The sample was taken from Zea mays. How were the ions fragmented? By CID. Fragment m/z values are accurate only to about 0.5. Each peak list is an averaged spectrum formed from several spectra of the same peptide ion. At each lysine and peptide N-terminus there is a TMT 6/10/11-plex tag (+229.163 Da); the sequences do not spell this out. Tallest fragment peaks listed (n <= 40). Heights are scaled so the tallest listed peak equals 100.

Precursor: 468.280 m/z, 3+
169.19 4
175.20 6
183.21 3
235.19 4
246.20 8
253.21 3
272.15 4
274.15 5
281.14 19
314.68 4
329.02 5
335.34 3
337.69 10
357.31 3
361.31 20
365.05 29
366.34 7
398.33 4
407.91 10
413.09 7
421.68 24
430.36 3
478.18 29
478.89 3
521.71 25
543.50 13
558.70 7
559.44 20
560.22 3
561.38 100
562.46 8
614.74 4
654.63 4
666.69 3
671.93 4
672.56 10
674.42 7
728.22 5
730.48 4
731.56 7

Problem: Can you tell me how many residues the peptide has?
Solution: The peptide is 10 residues long.

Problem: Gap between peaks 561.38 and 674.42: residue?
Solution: Delta = 113.04; match: leucine or isoleucine (L/I) (residue mass 113.08).

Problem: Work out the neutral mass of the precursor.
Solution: 1401.818 Da, found by subtracting 1.00728 from the m/z and multiplying the difference by 3.

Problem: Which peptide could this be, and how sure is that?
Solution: LSELGILSWR
Confidence: almost certain, 99%
Also possible: nothing close

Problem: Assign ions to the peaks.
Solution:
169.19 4 unknown
175.20 6 y1
183.21 3 unknown
235.19 4 unknown
246.20 8 unknown
253.21 3 unknown
272.15 4 unknown
274.15 5 unknown
281.14 19 y4++
314.68 4 unknown
329.02 5 unknown
335.34 3 unknown
337.69 10 y5++
357.31 3 unknown
361.31 20 y2
365.05 29 unknown
366.34 7 y6++
398.33 4 unknown
407.91 10 unknown
413.09 7 unknown
421.68 24 b6++
430.36 3 b2
478.18 29 unknown
478.89 3 unknown
521.71 25 b8++ or y9-H2O++
543.50 13 unknown
558.70 7 unknown
559.44 20 b3
560.22 3 unknown
561.38 100 y4
562.46 8 y4 13C
614.74 4 unknown
654.63 4 unknown
666.69 3 unknown
671.93 4 unknown
672.56 10 b4
674.42 7 y5
728.22 5 unknown
730.48 4 unknown
731.56 7 y6

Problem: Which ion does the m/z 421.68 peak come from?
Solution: The ion b6++ accounts for m/z 421.68: the first 6 residues (LSELGI), charge 2+.

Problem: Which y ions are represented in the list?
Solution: y1, y2, y4, y5 and y6.